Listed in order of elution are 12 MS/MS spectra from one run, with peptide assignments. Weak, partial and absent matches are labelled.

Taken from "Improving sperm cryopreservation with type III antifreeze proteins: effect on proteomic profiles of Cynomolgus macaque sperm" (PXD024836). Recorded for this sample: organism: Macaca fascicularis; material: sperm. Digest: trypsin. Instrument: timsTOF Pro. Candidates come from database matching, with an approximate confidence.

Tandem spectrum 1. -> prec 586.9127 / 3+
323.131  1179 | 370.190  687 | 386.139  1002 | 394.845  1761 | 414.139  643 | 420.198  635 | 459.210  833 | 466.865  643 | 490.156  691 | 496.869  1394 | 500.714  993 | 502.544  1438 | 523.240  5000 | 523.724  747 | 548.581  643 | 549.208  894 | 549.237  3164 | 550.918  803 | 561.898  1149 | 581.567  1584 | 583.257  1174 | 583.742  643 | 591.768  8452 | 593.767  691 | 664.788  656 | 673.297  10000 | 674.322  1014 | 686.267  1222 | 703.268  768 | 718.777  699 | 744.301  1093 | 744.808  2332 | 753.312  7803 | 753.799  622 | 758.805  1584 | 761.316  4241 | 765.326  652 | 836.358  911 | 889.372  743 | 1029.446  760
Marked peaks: b4 at 414.139; y3 at 420.198; y7++ at 459.210; internal-DENM at 490.156; y11+++ at 502.544; y8++ at 523.240; y4 at 549.237; y9-NH3++ at 583.257; y9++ at 591.768; y10-NH3++ at 664.788; y10++ at 673.297; b12-NH3++ at 718.777; y11++ at 753.312; y6 at 761.316
Peptide call: D(-h2o)GVC(cam)YHQRPDENMR (prob. 0.85)
Precursor error: -11.3 ppm
Share of listed intensity explained: 63%

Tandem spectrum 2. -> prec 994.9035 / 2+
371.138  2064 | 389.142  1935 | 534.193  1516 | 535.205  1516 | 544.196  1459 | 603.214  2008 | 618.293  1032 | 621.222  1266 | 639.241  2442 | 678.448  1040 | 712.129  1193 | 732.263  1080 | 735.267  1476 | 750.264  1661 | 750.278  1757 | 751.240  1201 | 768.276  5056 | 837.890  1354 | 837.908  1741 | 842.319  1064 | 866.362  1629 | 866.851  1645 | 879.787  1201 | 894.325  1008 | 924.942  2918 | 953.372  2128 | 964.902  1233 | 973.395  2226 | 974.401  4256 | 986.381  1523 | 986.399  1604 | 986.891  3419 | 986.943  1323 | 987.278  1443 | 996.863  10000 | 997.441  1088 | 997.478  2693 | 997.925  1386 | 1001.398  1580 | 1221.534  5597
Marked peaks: b3-H2O at 371.138; b3 at 389.142; b4-H2O at 534.193; b5-H2O at 621.222; b5 at 639.241; b6-H2O at 750.278; b6-NH3 at 751.240; b6 at 768.276; y7 at 866.362; y8 at 953.372; precursor-NH3++ at 986.399; y10 at 1221.534
Peptide call: EQMYSEPK(carb)SEEETC(cam)AK (prob. 0.35)

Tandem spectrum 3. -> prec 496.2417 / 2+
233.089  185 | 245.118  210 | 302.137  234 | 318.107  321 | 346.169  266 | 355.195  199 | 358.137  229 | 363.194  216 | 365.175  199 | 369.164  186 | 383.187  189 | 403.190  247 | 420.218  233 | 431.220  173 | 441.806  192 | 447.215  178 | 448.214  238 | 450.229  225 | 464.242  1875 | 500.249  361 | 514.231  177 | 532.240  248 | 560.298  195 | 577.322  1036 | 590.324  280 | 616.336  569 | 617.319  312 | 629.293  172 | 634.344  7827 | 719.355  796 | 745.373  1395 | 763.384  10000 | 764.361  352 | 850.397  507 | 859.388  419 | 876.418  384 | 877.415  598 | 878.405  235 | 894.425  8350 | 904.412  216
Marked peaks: y2-NH3 at 245.118; internal-MEG at 318.107; y3-NH3 at 346.169; b3 at 358.137; y3 at 363.194; y4-NH3 at 447.215; y4 at 464.242; y5-NH3 at 560.298; y5 at 577.322; y6-H2O at 616.336; y6-NH3 at 617.319; b6 at 629.293; y6 at 634.344; y7-H2O at 745.373; y7 at 763.384; y8-H2O at 876.418; y8 at 894.425
Peptide call: PMEGLTTSR (prob. 0.99)
Precursor error: -11.7 ppm
Share of listed intensity explained: 83%

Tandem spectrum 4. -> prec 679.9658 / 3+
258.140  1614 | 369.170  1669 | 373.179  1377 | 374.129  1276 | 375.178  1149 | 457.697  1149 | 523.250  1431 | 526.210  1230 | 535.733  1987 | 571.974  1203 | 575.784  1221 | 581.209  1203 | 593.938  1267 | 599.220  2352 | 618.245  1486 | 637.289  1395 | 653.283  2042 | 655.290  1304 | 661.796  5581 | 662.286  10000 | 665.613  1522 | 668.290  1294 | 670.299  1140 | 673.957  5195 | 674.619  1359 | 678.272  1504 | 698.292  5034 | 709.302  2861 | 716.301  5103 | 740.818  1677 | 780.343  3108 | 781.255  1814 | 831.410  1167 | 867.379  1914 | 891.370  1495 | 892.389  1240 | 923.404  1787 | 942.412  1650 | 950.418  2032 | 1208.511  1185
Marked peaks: b2 at 258.140; b3-H2O at 369.170; y4 at 523.250; b9-H2O++ at 535.733; b5-H2O at 599.220; y12-NH3++ at 653.283; y12++ at 661.796; precursor-H2O+++ at 673.957; b6-H2O at 698.292; y6 at 709.302; b6 at 716.301; y7 at 780.343; y8 at 867.379; b8-H2O at 923.404; y9 at 950.418; y11-NH3 at 1208.511
Peptide call: EKEDDVPQFT(-h2o)SAGENFDK (prob. 0.35)

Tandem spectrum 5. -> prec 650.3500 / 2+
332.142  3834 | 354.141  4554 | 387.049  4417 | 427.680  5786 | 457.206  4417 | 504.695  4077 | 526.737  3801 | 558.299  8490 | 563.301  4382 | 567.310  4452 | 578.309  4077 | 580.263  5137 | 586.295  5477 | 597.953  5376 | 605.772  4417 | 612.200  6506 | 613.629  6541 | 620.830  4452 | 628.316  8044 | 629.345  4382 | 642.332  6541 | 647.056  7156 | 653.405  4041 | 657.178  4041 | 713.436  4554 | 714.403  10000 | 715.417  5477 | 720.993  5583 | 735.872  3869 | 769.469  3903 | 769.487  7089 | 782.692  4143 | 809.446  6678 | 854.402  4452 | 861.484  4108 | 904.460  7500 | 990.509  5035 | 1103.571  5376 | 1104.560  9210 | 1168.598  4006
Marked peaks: a7 at 558.299; b7 at 586.295; y6 at 714.403; y7 at 861.484; y11 at 1103.571
Peptide call: PVGGGAFPTIVER (prob. 0.70)

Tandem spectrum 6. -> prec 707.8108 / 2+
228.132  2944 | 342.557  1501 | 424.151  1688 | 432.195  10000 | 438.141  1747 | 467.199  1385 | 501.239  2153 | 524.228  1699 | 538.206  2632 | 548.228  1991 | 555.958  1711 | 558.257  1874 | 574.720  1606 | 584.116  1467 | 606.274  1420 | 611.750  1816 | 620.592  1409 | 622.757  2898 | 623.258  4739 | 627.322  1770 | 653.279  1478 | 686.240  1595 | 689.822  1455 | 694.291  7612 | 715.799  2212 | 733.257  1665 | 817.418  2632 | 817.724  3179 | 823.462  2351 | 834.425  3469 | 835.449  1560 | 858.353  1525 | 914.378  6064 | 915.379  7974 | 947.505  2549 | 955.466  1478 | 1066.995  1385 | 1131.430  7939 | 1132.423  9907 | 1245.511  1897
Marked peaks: y3 at 432.195; internal-GC(cam)GY at 438.141; b5 at 501.239; b6 at 558.257; y10++ at 622.757; y5 at 694.291; y7 at 914.378; y9 at 1131.430; y9 iso1 at 1132.423
Peptide call: GIIGC(cam)GYFDPC(cam)R (prob. 0.85)
Precursor error: -7.0 ppm
Share of listed intensity explained: 42%

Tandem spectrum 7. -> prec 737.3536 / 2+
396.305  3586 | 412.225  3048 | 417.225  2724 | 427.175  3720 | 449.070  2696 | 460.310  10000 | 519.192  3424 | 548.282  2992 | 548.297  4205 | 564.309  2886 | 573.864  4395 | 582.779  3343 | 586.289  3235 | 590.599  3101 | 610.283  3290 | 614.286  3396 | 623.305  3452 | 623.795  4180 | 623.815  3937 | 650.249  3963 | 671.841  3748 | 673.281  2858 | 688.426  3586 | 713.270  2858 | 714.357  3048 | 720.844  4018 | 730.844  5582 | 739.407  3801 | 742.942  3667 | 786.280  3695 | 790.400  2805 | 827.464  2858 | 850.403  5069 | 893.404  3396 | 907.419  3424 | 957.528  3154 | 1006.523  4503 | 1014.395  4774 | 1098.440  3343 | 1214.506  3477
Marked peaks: y4 at 460.310; y10-H2O++ at 614.286; y10++ at 623.305; y6 at 688.426; b6 at 786.280; b8 at 1014.395; b10 at 1214.506
Peptide call: DLC(cam)EMHIDTVLK (prob. 0.40)

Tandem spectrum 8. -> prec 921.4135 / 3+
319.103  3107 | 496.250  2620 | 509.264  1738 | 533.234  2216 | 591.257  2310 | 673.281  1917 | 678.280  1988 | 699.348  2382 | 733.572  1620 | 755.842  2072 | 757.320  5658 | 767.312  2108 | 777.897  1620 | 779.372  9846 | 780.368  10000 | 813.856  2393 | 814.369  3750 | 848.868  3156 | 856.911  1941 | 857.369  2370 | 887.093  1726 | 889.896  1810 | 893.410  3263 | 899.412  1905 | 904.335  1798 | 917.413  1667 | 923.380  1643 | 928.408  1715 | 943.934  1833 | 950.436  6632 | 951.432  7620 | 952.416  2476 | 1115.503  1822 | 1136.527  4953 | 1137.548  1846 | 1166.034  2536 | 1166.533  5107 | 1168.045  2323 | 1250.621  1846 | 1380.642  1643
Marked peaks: b3 at 319.103; y4 at 496.250; b5 at 533.234; b13++ at 757.320; y7 at 779.372; y7 iso1 at 780.368; b14++ at 813.856; b15-NH3++ at 848.868; b15++ at 857.369; y8 at 893.410; y9 at 950.436; y17++ at 951.432; y20++ at 1115.503; y11 at 1136.527; y21++ at 1166.034; y21++ iso1 at 1166.533
Peptide call: SAC(cam)LTNTIHC(cam)PEELSVGNPEGAFMK (prob. 0.90)
Precursor error: -11.7 ppm
Share of listed intensity explained: 61%

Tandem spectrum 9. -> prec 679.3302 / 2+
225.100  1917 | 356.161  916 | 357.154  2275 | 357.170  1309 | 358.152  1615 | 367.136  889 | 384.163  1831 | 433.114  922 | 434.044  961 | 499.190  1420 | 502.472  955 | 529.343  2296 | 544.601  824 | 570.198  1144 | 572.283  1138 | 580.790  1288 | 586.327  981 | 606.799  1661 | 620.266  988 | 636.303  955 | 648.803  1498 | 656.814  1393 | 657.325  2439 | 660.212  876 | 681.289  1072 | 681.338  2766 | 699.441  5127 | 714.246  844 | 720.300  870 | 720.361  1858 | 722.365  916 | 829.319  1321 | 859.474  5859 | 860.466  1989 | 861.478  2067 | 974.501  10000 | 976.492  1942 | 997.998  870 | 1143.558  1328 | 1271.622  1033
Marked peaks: b3-NH3 at 367.136; b3 at 384.163; b4 at 499.190; y4 at 529.343; y9-NH3++ at 572.283; y9++ at 580.790; y6 at 699.441; b7 at 829.319; y7 at 859.474; y8 at 974.501; y9-NH3 at 1143.558
Peptide call: NT(-h2o)WDC(cam)GLQILR (prob. 0.85)
Precursor error: -11.0 ppm
Share of listed intensity explained: 45%

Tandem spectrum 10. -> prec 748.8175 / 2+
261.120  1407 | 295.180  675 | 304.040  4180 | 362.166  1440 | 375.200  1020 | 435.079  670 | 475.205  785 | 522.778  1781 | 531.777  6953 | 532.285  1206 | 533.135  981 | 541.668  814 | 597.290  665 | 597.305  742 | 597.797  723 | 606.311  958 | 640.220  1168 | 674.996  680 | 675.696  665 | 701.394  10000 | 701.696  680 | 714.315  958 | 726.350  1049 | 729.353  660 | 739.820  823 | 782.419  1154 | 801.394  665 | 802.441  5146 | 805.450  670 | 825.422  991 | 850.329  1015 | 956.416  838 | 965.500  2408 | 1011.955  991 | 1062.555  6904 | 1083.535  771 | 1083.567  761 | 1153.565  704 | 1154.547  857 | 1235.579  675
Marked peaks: internal-PY at 261.120; b2 at 304.040; internal-PYT at 362.166; b3 at 435.079; y9-H2O++ at 522.778; y9++ at 531.777; y10++ at 597.305; y6 at 701.394; precursor-H2O++ at 739.820; y7 at 802.441; y8 at 965.500; y9 at 1062.555
Peptide call: C(pyrocam)C(cam)MPYTPIC(cam)IAK (prob. 0.40)

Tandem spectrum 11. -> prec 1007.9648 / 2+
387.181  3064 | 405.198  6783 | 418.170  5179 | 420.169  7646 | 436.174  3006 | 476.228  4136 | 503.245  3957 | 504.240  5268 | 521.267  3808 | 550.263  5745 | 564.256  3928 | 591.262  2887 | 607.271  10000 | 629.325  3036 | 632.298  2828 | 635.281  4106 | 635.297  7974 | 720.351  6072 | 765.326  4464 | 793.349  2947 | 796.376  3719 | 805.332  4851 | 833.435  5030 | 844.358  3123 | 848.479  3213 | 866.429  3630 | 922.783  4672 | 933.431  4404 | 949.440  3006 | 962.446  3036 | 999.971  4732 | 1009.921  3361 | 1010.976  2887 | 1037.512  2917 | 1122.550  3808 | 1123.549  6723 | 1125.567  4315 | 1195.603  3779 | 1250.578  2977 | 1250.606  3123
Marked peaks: y3-H2O at 387.181; y3 at 405.198; b4-H2O at 418.170; b4 at 436.174; y4 at 476.228; y5 at 607.271; b6-H2O at 632.298; y6 at 720.351; b7 at 765.326; b8-NH3 at 805.332; y7 at 833.435; y10 at 1122.550; y12 at 1250.606
Peptide call: NSSFLTDGASAMLIMAEEK (prob. 0.90)
Precursor error: -11.7 ppm
Share of listed intensity explained: 36%

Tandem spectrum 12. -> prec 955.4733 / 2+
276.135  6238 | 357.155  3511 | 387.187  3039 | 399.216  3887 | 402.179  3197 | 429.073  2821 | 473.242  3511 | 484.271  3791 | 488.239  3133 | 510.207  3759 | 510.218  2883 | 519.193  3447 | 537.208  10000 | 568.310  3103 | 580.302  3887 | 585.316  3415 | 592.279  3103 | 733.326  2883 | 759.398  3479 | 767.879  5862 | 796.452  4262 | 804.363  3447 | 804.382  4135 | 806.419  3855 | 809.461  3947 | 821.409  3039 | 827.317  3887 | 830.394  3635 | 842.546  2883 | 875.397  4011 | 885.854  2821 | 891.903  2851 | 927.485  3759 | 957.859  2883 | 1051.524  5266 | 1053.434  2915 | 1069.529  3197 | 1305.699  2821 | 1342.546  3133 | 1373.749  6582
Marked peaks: b3 at 276.135; internal-C(cam)PV at 357.155; y4 at 488.239; b5-H2O at 519.193; b5 at 537.208; y11-H2O++ at 580.302; b7 at 733.326; b8 at 804.363; b9 at 875.397; y13 at 1373.749
Peptide call: FGATC(cam)PVAALSSFLTPDR (prob. 0.65)